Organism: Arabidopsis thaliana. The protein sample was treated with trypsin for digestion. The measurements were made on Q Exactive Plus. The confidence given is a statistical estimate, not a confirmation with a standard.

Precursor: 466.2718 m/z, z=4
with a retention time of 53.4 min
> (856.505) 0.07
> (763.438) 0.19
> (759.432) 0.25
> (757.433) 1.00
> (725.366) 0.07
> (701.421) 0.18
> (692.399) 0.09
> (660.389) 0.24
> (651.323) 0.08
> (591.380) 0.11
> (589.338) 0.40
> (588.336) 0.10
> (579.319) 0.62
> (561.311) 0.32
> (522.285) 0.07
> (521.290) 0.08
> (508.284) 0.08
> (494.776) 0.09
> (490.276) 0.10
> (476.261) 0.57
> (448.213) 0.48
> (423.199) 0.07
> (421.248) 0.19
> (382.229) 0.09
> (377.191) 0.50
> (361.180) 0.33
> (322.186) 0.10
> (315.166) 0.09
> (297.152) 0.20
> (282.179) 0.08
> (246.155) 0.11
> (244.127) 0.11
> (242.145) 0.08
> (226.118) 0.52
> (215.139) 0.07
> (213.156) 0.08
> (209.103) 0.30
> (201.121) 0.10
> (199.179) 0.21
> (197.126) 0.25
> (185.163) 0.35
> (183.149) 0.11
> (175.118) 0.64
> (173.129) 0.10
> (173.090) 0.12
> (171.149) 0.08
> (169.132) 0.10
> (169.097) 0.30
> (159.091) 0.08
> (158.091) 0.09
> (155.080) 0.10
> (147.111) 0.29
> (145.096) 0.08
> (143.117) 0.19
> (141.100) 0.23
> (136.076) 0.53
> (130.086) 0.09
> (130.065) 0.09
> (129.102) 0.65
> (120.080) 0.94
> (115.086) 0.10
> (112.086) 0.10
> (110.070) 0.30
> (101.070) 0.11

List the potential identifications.
HAIVSAIAATAVPALVMAR (prob. 99%)

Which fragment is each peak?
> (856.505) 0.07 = y8
> (763.438) 0.19 = b8
> (759.432) 0.25 = none
> (757.433) 1.00 = y7
> (725.366) 0.07 = none
> (701.421) 0.18 = none
> (692.399) 0.09 = b7
> (660.389) 0.24 = y6
> (651.323) 0.08 = none
> (591.380) 0.11 = none
> (589.338) 0.40 = y5
> (588.336) 0.10 = none
> (579.319) 0.62 = b6
> (561.311) 0.32 = b6-18
> (522.285) 0.07 = none
> (521.290) 0.08 = none
> (508.284) 0.08 = b5
> (494.776) 0.09 = b11-18^2
> (490.276) 0.10 = b5-18
> (476.261) 0.57 = y4
> (448.213) 0.48 = none
> (423.199) 0.07 = none
> (421.248) 0.19 = b4
> (382.229) 0.09 = b8^2
> (377.191) 0.50 = y3
> (361.180) 0.33 = none
> (322.186) 0.10 = b3
> (315.166) 0.09 = internal AATA
> (297.152) 0.20 = none
> (282.179) 0.08 = internal PAL
> (246.155) 0.11 = y2
> (244.127) 0.11 = internal AAT
> (242.145) 0.08 = none
> (226.118) 0.52 = internal AAT-18
> (215.139) 0.07 = none
> (213.156) 0.08 = internal IV
> (209.103) 0.30 = b2
> (201.121) 0.10 = none
> (199.179) 0.21 = none
> (197.126) 0.25 = internal VP
> (185.163) 0.35 = internal IV-28
> (183.149) 0.11 = none
> (175.118) 0.64 = y1
> (173.129) 0.10 = none
> (173.090) 0.12 = internal AT
> (171.149) 0.08 = none
> (169.132) 0.10 = internal VP-28
> (169.097) 0.30 = internal PA
> (159.091) 0.08 = none
> (158.091) 0.09 = y1-17
> (155.080) 0.10 = internal AT-18
> (147.111) 0.29 = none
> (145.096) 0.08 = internal AT-28
> (143.117) 0.19 = none
> (141.100) 0.23 = internal PA-28
> (136.076) 0.53 = none
> (130.086) 0.09 = none
> (130.065) 0.09 = none
> (129.102) 0.65 = none
> (120.080) 0.94 = none
> (115.086) 0.10 = none
> (112.086) 0.10 = immonium R-17
> (110.070) 0.30 = immonium H
> (101.070) 0.11 = none

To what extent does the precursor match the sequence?
The calculated m/z equals 466.2725; accordingly, the error equals -1.4 ppm.

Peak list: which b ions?
b2, b3, b4, b5, b6, b7 and b8.

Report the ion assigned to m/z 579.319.
Peak at m/z 579.319, assigned b6: the first 6 residues (HAIVSA), charge 1+.

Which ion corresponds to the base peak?
For m/z 757.433, the assignment is y7: the last 7 residues (PALVMAR), charge 1+.